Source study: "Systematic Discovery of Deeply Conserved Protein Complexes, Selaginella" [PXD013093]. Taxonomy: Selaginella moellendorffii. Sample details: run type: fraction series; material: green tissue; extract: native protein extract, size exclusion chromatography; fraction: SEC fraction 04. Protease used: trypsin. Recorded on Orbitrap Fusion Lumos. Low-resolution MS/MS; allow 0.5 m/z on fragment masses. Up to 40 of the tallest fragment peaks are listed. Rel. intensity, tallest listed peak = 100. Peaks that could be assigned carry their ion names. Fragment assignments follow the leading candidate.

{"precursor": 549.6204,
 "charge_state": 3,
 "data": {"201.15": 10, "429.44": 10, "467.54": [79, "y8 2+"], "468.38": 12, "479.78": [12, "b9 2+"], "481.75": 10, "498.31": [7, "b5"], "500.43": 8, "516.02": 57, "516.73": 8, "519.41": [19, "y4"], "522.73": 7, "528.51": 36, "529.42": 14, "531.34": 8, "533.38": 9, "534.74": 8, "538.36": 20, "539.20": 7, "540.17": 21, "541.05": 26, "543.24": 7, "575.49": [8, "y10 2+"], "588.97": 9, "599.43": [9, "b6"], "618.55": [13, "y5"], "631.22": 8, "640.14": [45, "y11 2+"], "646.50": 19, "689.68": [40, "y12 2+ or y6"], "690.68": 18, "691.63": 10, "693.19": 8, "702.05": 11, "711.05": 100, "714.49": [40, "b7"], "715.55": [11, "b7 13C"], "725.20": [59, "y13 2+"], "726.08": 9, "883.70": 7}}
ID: TPAVETDPM[Oxidation]AVFKPK
Confidence in the match: 0.99
Modifications: oxidation on M9
Mass error: +0.5 ppm
Backbone bonds with an ion: 8 of 14
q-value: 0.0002
Source protein: Ribophorin II (SELMODRAFT_86944, D8R8D8)
Location: 46-60
Species: Selaginella moellendorffii